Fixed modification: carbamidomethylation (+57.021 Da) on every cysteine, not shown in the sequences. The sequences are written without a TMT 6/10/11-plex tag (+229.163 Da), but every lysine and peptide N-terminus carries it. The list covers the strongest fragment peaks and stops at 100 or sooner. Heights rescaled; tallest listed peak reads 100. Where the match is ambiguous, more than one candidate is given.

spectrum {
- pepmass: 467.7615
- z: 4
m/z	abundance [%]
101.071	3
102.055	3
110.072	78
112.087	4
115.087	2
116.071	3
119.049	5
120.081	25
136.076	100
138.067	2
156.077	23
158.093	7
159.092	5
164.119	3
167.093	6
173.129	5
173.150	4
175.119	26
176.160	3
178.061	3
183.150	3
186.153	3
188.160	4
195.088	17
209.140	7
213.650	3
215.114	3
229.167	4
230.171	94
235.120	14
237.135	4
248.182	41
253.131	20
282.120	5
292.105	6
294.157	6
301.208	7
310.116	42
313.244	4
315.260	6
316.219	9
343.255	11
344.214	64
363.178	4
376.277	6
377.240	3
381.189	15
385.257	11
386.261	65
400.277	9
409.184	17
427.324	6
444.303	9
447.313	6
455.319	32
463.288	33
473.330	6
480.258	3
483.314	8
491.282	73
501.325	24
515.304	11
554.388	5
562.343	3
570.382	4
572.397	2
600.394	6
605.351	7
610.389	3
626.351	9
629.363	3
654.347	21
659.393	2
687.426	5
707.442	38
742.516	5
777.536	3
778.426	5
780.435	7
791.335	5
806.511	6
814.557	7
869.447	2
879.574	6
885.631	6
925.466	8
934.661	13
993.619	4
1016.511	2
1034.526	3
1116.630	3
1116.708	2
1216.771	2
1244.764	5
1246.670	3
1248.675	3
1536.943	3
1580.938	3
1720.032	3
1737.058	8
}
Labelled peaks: 156.077 [y1 +H], 253.131 [y2 +P], 610.389 [y3 +K], 707.442 [y4 +P], 806.511 [y5 +V], 344.214 [b1 +N], 491.282 [b2 +F], 654.347 [b3 +Y], 925.466 [b6 +VDG], 138.067 [y1-18], 235.120 [y2-18], 316.219 [a1], 463.288 [a2], 626.351 [a3], 167.093 [int(GH-28)], 195.088 [int(GH)], 209.140 [int(HV-28)], 237.135 [int(HV)], 294.157 [int(GHV)], 310.116 [int(DGH)], 409.184 [int(VDGH)], 427.324 [int(PK-28)], 455.319 [int(PK)], 554.388 [int(VPK)], 110.072 [immonium H], 120.081 [immonium F], 136.076 [immonium Y], 230.171 [tag ion]
ID: NFYVDGHVPKPH [0.99]
PTMs: only the fixed ones
Calculated monoisotopic mass: 1867.0146 Da
Precursor error: +1.2 ppm
Cleavages seen: 9 of 11
Neutral mass: 1867.017 Da

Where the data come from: This sample is of Homo sapiens origin. The sample: strain: iPSC line with NKX2-1 GFP and SFTPC tdTomato reporters; material: iPSC-derived alveolar epithelial type 2 cells; genotype: doxycycline-inducible KRAS G12D in AAVS1; extract: whole proteome; tmt mix: doxycycline vs vehicle. Protease: trypsin. Source instrument: Q Exactive HF-X. Fragments with a clear isotope pattern were recalculated as singly charged ions.